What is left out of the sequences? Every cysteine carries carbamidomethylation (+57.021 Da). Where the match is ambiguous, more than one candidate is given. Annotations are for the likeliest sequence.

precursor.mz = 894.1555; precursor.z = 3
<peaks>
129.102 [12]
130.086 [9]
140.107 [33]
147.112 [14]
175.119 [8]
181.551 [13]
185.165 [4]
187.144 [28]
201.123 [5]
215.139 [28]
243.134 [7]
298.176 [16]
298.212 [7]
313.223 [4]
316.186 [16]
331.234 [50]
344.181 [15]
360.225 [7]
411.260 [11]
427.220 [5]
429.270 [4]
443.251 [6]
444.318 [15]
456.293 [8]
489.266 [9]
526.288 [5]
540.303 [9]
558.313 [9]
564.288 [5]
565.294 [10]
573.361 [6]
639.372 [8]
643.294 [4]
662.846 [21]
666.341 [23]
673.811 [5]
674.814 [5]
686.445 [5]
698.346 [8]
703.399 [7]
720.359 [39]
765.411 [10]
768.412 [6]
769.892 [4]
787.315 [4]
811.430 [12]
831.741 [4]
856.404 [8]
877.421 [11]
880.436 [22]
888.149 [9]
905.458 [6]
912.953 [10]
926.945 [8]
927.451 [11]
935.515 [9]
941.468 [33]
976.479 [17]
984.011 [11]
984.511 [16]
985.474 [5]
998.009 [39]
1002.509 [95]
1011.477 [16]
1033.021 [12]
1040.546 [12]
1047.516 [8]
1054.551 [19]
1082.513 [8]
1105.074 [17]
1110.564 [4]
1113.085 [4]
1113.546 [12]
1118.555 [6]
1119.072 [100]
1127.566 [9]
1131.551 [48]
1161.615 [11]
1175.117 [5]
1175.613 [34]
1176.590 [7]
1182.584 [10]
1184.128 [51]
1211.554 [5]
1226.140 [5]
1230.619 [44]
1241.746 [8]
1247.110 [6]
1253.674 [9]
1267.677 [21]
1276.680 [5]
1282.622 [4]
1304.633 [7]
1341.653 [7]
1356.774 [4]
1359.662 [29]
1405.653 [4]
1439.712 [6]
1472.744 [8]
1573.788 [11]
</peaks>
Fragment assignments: 147.112 -> y1 +K, 331.234 -> y2 +K[Propionyl], 444.318 -> y3 +I, 573.361 -> y4 +E, 686.445 -> y5 +L, 1241.746 -> y12, 1356.774 -> y13 +D, 935.515 -> y17++, 1113.085 -> y20++ +PEE, 456.293 -> b4, 811.430 -> b7 +PEE, 662.846 -> b11++, 1439.712 -> b12 +D, 720.359 -> b12++, 769.892 -> b13++ +V, 912.953 -> b17++, 941.468 -> b18++ +G, 998.009 -> b19++ +L, 1054.551 -> b20++ +L, 1119.072 -> b21++ +E, 1175.613 -> b22++ +I, 1267.677 -> b23++ +K[Propionyl], 129.102 -> y1-H2O, 130.086 -> y1-NH3, 313.223 -> y2-H2O, 1226.140 -> y22-NH3++, 1110.564 -> b21-NH3++, 185.165 -> a2, 888.149 -> precursor-H2O+++
Interpretation: IVSRPEELREDDVGTGAGLLEIK[Propionyl]K 90%
Modified residues: propionylation on K23
Theoretical neutral mass: 2679.4443 Da
Intensity explained: 36%
Cleavages seen: 12 of 23
Protein match: T-complex protein 1 subunit gamma (CCT3, P49368)
Location: 331-354
Species: Homo sapiens

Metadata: The study covers Escherichia coli and Homo sapiens. Sample details: strain: A549; material: cells; treatment: 4% formaldehyde fixation; dose: 1 mM labeling reagent; time: 30 min labeling; medium: Ham's F-12K with 10% FBS. enzyme=trypsin. Fragmentation by HCD; spectra measured on Orbitrap Eclipse.